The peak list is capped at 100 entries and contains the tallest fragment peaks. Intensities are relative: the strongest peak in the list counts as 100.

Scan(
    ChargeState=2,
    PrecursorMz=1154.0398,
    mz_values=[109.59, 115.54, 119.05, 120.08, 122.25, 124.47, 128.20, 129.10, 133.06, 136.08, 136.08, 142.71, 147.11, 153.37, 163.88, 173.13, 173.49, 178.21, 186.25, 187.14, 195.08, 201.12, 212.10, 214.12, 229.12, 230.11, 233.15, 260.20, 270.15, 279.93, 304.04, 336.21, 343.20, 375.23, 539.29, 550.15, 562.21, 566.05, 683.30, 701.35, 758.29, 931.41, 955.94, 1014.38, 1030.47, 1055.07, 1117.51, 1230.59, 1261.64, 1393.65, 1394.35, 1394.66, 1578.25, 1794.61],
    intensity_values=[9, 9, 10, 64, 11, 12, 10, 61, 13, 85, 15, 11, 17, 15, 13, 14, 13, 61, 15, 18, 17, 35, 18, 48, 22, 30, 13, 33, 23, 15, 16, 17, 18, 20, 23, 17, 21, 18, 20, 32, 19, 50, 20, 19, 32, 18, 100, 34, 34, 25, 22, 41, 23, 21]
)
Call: [Acetyl]-KADADELEYLSVDDYYDLK
Probability correct: 0.90
Calculated monoisotopic mass: 2306.0478 Da
Share of listed intensity explained: 38%
Bonds covered: 9 of 18
Neutral mass: 2306.065 Da
Order not shown by the fragments: K1-E8
Assignments: 129.10 (y_1-18); 136.08 (imm Y); 147.11 (y_1); 260.20 (y_2); 375.23 (y_3); 701.35 (y_5); 931.41 (y_7); 1030.47 (y_8); 1117.51 (y_9); 1230.59 (y_10); 1393.65 (y_11); 1394.66 (y_11+i)

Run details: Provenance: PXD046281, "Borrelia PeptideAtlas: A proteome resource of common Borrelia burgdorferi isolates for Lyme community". Sample source (organism): Borreliella burgdorferi.